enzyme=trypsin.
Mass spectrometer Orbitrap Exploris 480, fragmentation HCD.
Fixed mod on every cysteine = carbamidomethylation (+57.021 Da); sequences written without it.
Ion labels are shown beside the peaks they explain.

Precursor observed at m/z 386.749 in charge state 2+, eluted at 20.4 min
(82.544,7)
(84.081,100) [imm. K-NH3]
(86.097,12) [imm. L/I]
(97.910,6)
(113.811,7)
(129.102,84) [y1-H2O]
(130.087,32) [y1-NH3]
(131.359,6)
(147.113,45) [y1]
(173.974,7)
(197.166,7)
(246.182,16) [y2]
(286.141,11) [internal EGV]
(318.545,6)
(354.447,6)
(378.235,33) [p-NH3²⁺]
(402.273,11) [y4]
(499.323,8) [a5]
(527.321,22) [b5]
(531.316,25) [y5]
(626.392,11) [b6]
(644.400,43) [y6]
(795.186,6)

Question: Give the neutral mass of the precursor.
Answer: 771.483 Da, the result of (m/z minus 1.00728) times 2.

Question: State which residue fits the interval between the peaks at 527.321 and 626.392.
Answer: Spacing 99.071 -> valine (V), residue mass 99.068.

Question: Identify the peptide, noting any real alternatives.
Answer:
  KLEGVVK - high, 98%